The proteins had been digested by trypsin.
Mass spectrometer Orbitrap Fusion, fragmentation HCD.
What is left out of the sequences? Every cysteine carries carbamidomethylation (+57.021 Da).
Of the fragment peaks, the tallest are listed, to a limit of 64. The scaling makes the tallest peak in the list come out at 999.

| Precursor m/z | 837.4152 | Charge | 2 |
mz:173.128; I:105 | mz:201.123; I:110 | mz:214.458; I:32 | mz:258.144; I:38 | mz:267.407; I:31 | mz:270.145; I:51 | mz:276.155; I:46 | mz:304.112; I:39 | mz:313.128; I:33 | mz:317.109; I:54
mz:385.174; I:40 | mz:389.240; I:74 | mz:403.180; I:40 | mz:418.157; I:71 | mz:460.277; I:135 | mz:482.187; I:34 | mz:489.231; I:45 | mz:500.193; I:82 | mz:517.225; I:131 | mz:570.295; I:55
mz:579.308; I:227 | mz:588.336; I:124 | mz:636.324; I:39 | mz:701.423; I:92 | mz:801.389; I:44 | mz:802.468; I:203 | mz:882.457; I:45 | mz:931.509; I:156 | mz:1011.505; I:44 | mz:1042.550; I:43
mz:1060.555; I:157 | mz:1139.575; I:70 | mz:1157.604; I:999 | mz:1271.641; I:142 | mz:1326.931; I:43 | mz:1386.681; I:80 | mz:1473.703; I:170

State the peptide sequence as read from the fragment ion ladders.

For the precursor at m/z 837.4152 in charge state 2+, the neutral mass is 1672.816 Da.

Beginning at water plus a proton (19.018), read the y ions from the C-terminus:
y2 276.155: +257.137 = a gap (could be E + K, or R + T, in either order)
y3 389.240: +113.085 = L/I
y4 460.277: +71.037 = A
y5 588.336: +128.059 = Q
y6 701.423: +113.087 = L/I
y7 802.468: +101.045 = T
y8 931.509: +129.041 = E
y9 1060.555: +129.046 = E
y10 1157.604: +97.049 = P
y11 1271.641: +114.037 = N
y12 1386.681: +115.040 = D
y13 1473.703: +87.022 = S
Spacing between the final y ion and MH+: 200.12 = a gap (could be L/I + S, or T + V, in either order)

Reading the b ions from the N-terminus, with a proton (1.007) as the start:
b2 201.123: +200.116 = a gap (could be L/I + S, or T + V, in either order)
b4 403.180: +202.057 = a gap (could be D + S, in either order)
b5 517.225: +114.045 = N

Combined: [200.116 Da]SDNPEETLQAL[257.137 Da]. These steps give only the mass of each gap. L is written for L/I.

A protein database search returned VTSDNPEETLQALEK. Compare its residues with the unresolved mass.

The gap of 200.116 is VT, calculated 200.116.
The gap of 257.137 is EK, calculated 257.138.
The peptide's calculated mass is 1672.816 Da.

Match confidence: 99%
Marked peaks: {"1157.604": "y10", "579.308": "y10²⁺", "802.468": "y7", "1473.703": "y13", "1060.555": "y9", "931.509": "y8", "1271.641": "y11", "460.277": "y4", "517.225": "b5", "588.336": "y5", "201.123": "b2", "173.128": "a2", "701.423": "y6", "500.193": "b5-NH3", "1386.681": "y12", "389.240": "y3", "418.157": "internal-TSDN", "570.295": "y10-H2O²⁺", "317.109": "internal-SDN", "270.145": "b3-H2O", "276.155": "y2", "489.231": "a5", "1042.550": "y9-H2O", "403.180": "b4", "385.174": "b4-H2O", "636.324": "y11²⁺", "304.112": "internal-TSD", "258.144": "y2-H2O"}